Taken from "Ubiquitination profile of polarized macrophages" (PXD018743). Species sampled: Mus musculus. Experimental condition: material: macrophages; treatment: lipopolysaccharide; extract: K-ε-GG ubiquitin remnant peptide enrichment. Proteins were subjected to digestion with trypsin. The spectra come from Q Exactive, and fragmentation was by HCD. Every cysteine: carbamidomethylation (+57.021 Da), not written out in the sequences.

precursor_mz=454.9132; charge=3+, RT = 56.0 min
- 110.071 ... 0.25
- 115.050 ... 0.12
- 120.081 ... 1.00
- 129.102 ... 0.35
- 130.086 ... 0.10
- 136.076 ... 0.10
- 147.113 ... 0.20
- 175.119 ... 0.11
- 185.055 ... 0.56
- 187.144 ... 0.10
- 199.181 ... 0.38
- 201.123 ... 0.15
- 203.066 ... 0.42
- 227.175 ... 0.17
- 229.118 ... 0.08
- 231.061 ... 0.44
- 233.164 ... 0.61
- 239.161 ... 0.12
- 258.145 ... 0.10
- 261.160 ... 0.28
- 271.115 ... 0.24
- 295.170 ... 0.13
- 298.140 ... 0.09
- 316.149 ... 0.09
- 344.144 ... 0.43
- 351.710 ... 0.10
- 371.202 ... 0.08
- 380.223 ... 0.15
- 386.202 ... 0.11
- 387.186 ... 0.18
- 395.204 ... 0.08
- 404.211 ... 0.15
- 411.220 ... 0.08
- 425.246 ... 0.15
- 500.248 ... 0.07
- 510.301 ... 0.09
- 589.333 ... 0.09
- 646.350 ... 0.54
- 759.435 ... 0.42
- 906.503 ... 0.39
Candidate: DDLLFLK(+114.04)QEK (confidence 0.99)
Molecular formula: C61H99N15O20
Calculated monoisotopic mass: 1361.7191 Da
Precursor mass error: -1.0 ppm
Share of listed intensity explained: 75%
Backbone bonds with an ion: 7 of 9
Source protein: E3 ubiquitin-protein ligase RNF213 (Rnf213, E9Q555)
Neutral mass: 1361.718 Da
Stretches of unproven order: Q8-E9
Assignments: 120.081 = imm. F; 233.164 = int(LF-CO); 646.350 = y4; 231.061 = b2; 344.144 = b3; 203.066 = a2; 759.435 = y5; 906.503 = y6; 199.181 = int(LL-CO); 129.102 = y1-H2O; 261.160 = int(LF); 147.113 = y1; 387.186 = y3-NH3; 227.175 = int(LL); 201.123 = int(DL-CO); 404.211 = y3; 380.223 = y5^2+; 386.202 = y3-H2O; 258.145 = y2-H2O; 130.086 = y1-NH3; 316.149 = a3; 510.301 = y7^2+; 371.202 = int(K(+114.04)Q); 229.118 = int(DL); 500.248 = int(K(+114.04)QE)